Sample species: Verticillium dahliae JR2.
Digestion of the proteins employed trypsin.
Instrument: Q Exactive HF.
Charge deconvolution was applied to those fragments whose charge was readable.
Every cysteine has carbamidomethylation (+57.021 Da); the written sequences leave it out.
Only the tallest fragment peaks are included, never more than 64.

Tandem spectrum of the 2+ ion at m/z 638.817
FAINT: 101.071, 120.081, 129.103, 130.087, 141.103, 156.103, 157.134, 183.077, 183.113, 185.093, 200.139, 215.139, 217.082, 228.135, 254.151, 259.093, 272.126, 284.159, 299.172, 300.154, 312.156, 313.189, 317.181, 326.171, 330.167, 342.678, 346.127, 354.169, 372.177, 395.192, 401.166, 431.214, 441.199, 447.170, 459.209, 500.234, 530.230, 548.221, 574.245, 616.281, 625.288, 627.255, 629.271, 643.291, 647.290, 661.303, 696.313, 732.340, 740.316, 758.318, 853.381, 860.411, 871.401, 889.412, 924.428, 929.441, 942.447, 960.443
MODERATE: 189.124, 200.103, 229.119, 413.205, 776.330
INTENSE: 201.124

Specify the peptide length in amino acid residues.
The peptide has 12 residues.

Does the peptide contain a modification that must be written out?
No modifications to list.

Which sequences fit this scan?
DITTSEEIAQVA
Certainty: almost certain

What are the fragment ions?
a2: 201.124
b2: 229.119
y2: 189.124
internal-AQ: 200.103
b7: 776.330
b4-H2O: 413.205
Imm-Q: 101.071
b7-H2O: 758.318
internal-SEE: 346.127
internal-TSEE: 447.170
b3: 330.167
b3-H2O: 312.156
y3-H2O: 299.172
b8-H2O: 871.401
b8: 889.412
internal-IAQ: 313.189
b5-H2O: 500.234
internal-SEEI: 459.209
internal-QV-CO: 200.139
b4: 431.214
internal-IT: 215.139
internal-SE: 217.082
b6-H2O: 629.271
b9: 960.443
internal-QV: 228.135
internal-EEI: 372.177
y3-NH3: 300.154
internal-EE: 259.093
y3: 317.181
b6: 647.290
b9-H2O: 942.447
internal-EEI-H2O: 354.169

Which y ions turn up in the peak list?
y2 and y3.

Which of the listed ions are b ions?
b2, b3, b4, b6, b7, b8 and b9.